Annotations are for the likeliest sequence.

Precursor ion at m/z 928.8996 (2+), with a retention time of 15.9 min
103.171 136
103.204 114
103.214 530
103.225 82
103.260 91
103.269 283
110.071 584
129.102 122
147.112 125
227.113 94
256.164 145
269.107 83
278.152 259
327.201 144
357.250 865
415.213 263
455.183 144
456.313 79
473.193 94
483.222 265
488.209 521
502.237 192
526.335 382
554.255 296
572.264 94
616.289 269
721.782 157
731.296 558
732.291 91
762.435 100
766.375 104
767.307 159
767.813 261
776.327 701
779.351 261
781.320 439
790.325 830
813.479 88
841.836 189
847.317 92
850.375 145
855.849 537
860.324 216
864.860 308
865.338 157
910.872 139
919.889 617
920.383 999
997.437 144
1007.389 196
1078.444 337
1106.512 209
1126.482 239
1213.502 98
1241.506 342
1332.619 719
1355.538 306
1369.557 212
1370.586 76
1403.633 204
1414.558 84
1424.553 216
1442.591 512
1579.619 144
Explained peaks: parent-NH3++ at 920.383, b13++ at 790.325, parent-H2O++ at 919.889, immonium H at 110.071, b6+ at 731.296, b14++ at 855.849, b4+ at 488.209, b12+ at 1442.591, b13-H2O++ at 781.320, b10+ at 1241.506, b9+ at 1078.444, b11+ at 1355.538, y5+ at 616.289, y3+ at 415.213, y6+ at 779.351, y2+ at 278.152, y9+ at 1126.482, b7+ at 860.324, b12-H2O+ at 1424.553, y11+ at 1369.557, b8+ at 1007.389, y4+ at 502.237, b12++ at 721.782, y7+ at 850.375, y8+ at 997.437, b13+ at 1579.619, y1+ at 147.112, y1-H2O+ at 129.102, a10+ at 1213.502, b2-NH3+ at 227.113, b14-NH3++ at 847.317, internal-HM at 269.107
Peptide candidates:
1. SREDQDEFAYNSHMK: very high
Monoisotopic mass: 1855.7795 Da
Cleavages seen: 10 of 14
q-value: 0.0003
Protein: Acetyl-CoA acetyltransferase (Celly_2544, F0RIL7)
Precursor neutral mass: 1855.785 Da
Peptide ends: one end was not made by the enzyme
Order not shown by the fragments: S1-D4, Q5-D6

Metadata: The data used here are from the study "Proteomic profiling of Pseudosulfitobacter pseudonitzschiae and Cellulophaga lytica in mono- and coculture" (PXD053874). The study's record names Cellulophaga lytica and Pseudosulfitobacter pseudonitzschiae. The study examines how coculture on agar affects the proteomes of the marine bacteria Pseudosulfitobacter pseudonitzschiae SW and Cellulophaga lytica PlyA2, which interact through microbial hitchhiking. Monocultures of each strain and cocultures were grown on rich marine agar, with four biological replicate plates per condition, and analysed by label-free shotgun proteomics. Sample details: material: cells from agar colonies; medium: RMAR agar (1.2% agar). Proteins were digested with trypsin. Recorded with HCD fragmentation (instrument: Orbitrap Exploris 480).